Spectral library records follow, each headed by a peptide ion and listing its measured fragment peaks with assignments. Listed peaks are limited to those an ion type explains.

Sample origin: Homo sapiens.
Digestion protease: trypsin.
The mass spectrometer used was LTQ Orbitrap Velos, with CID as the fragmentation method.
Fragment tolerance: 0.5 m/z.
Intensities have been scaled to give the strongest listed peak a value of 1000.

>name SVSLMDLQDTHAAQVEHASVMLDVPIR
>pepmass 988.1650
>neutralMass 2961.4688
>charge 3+
385.5  178 [y3]
484.4  856 [y4]
485.5  314 [y4 iso1]
599.5  200 [y5]
843.5  391 [y7]
844.6  183 [y7 iso1]
868.7  225 [y16^2+]
874.7  257 [b8]
932.4  228 [b17^2+]
937.4  167 [y17^2+]
942.7  290 [y8]
959.3  326 [y26^3+]
1029.7  471 [y9]
1030.7  315 [y9 iso1]
1045.3  314 [y19^2+]
1100.6  770 [y10]
1109.4  413 [y20^2+]
1166.0  542 [y21^2+]
1173.9  214 [b22-H2O^2+]
1182.9  164 [b22^2+]
1223.5  1000 [y22^2+]
1237.9  186 [y11]
1240.5  725 [b23^2+]
1288.9  693 [y23^2+]
1289.9  698 [b24^2+]
1298.8  231 [b12]
1366.8  242 [y12]
1389.0  255 [y25^2+]
1726.0  178 [b16]
Confidence: near certain, 99%

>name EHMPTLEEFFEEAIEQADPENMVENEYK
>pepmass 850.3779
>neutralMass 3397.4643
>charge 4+
553.4  1000 [y4]
682.3  541 [y5]
781.3  545 [y6]
782.4  295 [y6 iso1]
783.9  289 [y13^2+]
905.4  506 [y15^2+]
940.2  492 [y16^2+]
967.3  384 [b8]
1016.5  450 [b17^2+]
1026.3  346 [y8]
1069.8  261 [y18^2+]
1074.3  545 [b18^2+]
1244.2  317 [b21^2+]
Confidence: near certain, 99%